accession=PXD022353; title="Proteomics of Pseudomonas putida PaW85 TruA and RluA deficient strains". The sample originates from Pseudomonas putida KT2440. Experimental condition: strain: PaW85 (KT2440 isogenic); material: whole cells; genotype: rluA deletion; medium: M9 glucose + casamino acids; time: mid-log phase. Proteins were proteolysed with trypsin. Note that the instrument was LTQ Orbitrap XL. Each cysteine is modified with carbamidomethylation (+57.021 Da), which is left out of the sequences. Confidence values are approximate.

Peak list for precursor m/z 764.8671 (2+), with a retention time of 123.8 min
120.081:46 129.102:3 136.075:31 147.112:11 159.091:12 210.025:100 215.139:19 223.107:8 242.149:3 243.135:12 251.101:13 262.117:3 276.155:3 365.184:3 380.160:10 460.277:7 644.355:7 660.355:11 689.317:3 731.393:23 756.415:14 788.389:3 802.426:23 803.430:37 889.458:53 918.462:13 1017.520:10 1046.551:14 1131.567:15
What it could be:
#1 YSFNQSAAAEAIEK: 0.99
PTMs: none; Calculated mass: 1527.7205 Da; Error: -0.6 ppm; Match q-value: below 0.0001; Taxon: Pseudomonas putida; Precursor neutral mass: 1527.720 Da
Ions assigned: Imm-F (120.081); y1-H2O+ (129.102); Imm-Y (136.075); y1+ (147.112); int. IE-CO (215.139); a2+ (223.107); int. IE (243.135); b2+ (251.101); int. FN (262.117); y2+ (276.155); b3-H2O+ (380.160); y4+ (460.277); y6+ (660.355); y7+ (731.393); y8+ (802.426); y9+ (889.458); y10+ (1017.520); y11+ (1131.567)